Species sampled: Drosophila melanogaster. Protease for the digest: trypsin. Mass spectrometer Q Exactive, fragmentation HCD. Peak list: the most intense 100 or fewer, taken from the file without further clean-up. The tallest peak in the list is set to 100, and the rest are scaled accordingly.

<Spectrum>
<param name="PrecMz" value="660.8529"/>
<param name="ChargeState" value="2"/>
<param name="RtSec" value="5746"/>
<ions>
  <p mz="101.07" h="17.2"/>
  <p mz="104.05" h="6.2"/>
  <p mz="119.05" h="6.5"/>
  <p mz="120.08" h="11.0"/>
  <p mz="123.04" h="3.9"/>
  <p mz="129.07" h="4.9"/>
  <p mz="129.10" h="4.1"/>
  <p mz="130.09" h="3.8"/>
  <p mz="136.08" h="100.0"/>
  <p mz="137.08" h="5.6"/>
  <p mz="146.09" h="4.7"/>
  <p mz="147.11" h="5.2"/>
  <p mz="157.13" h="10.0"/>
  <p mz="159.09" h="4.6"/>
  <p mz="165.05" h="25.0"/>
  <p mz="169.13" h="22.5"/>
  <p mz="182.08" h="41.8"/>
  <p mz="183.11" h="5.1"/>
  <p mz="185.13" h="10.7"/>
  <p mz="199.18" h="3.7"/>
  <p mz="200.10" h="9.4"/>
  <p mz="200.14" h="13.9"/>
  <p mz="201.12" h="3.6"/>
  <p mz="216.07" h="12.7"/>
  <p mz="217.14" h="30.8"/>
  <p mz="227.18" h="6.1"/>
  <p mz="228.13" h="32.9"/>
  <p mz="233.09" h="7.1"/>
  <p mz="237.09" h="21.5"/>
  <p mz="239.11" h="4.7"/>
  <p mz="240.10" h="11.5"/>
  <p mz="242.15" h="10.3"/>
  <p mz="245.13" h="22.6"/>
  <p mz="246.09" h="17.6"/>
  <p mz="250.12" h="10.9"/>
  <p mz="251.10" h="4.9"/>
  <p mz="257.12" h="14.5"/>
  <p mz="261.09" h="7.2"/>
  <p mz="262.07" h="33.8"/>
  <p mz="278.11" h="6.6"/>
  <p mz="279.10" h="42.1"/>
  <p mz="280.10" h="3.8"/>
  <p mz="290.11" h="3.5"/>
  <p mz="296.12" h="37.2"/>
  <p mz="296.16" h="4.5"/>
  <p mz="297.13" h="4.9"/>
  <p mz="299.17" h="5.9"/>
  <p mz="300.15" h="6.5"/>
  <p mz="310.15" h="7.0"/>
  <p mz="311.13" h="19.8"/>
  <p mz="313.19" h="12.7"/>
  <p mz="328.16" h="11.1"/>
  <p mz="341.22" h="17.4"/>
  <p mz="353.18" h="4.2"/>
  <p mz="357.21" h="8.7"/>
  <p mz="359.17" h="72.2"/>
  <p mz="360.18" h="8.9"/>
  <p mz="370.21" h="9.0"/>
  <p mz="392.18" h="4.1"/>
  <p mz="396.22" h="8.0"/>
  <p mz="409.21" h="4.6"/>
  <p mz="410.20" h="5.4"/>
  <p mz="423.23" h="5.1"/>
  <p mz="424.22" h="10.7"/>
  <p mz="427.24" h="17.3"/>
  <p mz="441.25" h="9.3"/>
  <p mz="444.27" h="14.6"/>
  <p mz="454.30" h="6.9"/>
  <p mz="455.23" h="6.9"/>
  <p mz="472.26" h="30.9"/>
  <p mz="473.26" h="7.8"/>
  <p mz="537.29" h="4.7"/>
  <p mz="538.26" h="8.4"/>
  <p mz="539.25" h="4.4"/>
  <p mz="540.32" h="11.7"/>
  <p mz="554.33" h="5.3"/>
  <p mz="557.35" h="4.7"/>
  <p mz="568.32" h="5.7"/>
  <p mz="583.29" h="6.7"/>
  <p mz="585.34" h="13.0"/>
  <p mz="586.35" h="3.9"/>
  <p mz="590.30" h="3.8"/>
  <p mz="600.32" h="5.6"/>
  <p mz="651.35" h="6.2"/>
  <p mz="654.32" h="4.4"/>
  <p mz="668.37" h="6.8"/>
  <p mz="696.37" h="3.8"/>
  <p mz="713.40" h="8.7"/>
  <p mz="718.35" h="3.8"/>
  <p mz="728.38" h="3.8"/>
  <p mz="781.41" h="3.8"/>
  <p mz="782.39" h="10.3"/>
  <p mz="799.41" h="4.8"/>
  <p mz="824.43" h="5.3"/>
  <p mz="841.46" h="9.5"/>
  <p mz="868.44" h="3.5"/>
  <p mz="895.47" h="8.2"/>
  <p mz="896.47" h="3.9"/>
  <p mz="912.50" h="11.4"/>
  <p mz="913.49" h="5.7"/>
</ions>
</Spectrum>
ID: IMNLLQQALNY
Confidence in the match: 0.99
Could also be: none close
PTMs: none | Chemical formula: C59H97N15O17S | Calculated monoisotopic mass: 1319.6908 Da | Mass error: +0.4 ppm | Explained intensity: 63% | Bonds covered: 9 of 10 | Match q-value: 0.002 | Species: Drosophila melanogaster | Neutral mass: 1319.691 Da | Specificity: one end was not made by the enzyme | Stretches of unproven order: I1-M2
What each peak is:
- immonium Q, 101.07
- immonium M, 104.05
- immonium Y, 136.08
- immonium Y M+1, 137.08
- internal AL-CO, 157.13
- y1, 182.08
- internal AL, 185.13
- internal LL-CO, 199.18
- internal QA, 200.10
- internal NL-CO, 200.14
- a2, 217.14
- internal LL, 227.18
- internal NL, 228.13
- internal LQ, 242.15
- b2, 245.13
- internal MN, 246.09
- internal QQ, 257.12
- y2-H2O, 278.11
- y2-NH3, 279.10
- y2-NH3 M+1, 280.10
- y2, 296.12
- y2 M+1, 297.13
- internal ALN, 299.17
- internal QAL, 313.19
- internal QQA, 328.16
- internal NLL, 341.22
- b3, 359.17
- b3 M+1, 360.18
- internal LQQ, 370.21
- y3-NH3, 392.18
- y3, 409.21
- internal LQQA, 441.25
- a4, 444.27
- b4-NH3, 455.23
- b4, 472.26
- b4 M+1, 473.26
- a5, 557.35
- b5-NH3, 568.32
- b5, 585.34
- b5 M+1, 586.35
- b6-NH3, 696.37
- b6, 713.40
- b7-NH3, 824.43
- b7, 841.46
- b8-NH3, 895.47
- b8, 912.50